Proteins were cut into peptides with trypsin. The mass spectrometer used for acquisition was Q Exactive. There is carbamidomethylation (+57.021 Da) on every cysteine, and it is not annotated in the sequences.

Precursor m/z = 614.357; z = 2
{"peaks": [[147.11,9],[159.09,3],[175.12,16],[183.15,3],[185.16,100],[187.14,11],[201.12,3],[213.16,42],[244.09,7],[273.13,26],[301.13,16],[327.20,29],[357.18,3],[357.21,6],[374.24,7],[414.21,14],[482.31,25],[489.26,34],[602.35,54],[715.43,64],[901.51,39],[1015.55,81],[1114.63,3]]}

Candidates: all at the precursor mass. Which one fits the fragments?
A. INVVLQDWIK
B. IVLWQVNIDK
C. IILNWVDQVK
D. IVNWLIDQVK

(D)
Match counts for b and y ions: 4 for A, 5 for B, 4 for C and 10 for D.

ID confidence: 0.99
Assigned peaks: 147.11 y1, 159.09 immonium W, 185.16 a2, 213.16 b2, 244.09 int DQ, 273.13 int NW-CO, 301.13 int NW, 327.20 b3, 357.18 int IDQ, 357.21 y3-NH3, 374.24 y3, 414.21 int NWL, 489.26 y4, 602.35 y5, 715.43 y6, 901.51 y7, 1015.55 y8, 1114.63 y9